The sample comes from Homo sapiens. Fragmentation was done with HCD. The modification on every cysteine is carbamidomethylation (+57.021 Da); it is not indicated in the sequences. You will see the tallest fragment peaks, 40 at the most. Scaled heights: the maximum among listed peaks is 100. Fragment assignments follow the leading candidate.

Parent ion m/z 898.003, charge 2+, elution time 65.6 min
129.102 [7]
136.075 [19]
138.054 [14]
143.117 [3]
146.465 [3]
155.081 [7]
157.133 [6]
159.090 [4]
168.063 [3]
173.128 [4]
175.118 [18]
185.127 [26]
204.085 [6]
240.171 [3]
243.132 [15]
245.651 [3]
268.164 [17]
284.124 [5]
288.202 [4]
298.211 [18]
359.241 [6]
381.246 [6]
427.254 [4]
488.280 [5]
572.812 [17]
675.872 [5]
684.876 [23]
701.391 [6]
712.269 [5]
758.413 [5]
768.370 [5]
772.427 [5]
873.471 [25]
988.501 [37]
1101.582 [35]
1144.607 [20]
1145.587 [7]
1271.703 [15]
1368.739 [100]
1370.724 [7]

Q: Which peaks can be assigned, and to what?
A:
ion	m/z
y1	175.118
y2	288.202
y3	359.241
y4	488.280
y6	701.391
y7	772.427
y8	873.471
y9	988.501
y10	1101.582
y12	1271.703
y13	1368.739
y13++	684.876
b2	185.127
b3	298.211
b4	427.254
y13-H2O++	675.872
a2	157.133
internal PG	155.081
internal LE	243.132
internal PGI	268.164
internal EPG	284.124
internal PGIL	381.246

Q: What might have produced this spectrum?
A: LALEPGILDTANVEALR (prob. 0.99)

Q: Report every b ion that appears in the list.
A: b2, b3 and b4.

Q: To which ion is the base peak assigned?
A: Peak at m/z 1368.739, assigned y13: the last 13 residues (PGILDTANVEALR), charge 1+.